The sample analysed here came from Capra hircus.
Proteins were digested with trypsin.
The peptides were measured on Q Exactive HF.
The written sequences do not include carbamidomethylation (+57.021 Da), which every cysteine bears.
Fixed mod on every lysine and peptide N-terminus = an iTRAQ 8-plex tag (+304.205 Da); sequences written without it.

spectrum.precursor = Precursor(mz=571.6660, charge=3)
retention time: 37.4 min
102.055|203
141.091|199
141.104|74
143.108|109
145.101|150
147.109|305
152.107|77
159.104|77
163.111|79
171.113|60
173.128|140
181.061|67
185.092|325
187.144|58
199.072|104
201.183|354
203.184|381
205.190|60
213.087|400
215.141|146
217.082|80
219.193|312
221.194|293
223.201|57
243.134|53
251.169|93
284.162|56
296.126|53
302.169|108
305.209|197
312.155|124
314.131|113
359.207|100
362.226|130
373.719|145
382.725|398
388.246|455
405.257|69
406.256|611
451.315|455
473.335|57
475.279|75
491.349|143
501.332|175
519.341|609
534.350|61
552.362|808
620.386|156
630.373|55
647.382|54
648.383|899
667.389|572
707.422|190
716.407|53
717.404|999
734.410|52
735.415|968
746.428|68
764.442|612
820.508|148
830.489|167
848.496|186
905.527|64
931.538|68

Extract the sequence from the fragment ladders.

The neutral mass of the precursor (m/z 571.6660, 3+) is 1711.976 Da.

y ions read from the C-terminal end; the starting point is water plus a proton (19.018):
y1 451.315: +432.297 = K(+304.21)
y2 552.362: +101.047 = T
y3 667.389: +115.027 = D
y4 764.442: +97.053 = P
Final y -> MH+: 948.54 = a gap that this step does not resolve

b fragments, read from the N-terminus, starting with one proton (1.007):
b1 406.256: +405.249 = T with the terminal +304.21
b2 519.341: +113.085 = L/I
b3 648.383: +129.042 = E
b4 735.415: +87.032 = S
b5 848.496: +113.081 = L/I

Between the cleavages of b 848.496 and y 764.442, by the precursor mass: 101.05 = T

Assigned peptide TLESLTPDTK, theoretical mass 1711.982 Da. The mass differences alone cannot distinguish L from I.

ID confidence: firm, 99%
Explained peaks:
102.055  Imm-E
185.092  int PD-CO
199.072  int ES-H2O
213.087  int PD
217.082  int ES
243.134  int LE
302.169  int SLT
305.209  whole tag
314.131  int TPD
373.719  y4-H2O²⁺
382.725  y4²⁺
406.256  b1
451.315  y1
491.349  a2
501.332  b2-H2O
519.341  b2
534.350  y2-H2O
552.362  y2
620.386  a3
630.373  b3-H2O
648.383  b3
667.389  y3
707.422  a4
717.404  b4-H2O
735.415  b4
746.428  y4-H2O
764.442  y4
820.508  a5
830.489  b5-H2O
848.496  b5
931.538  b6-H2O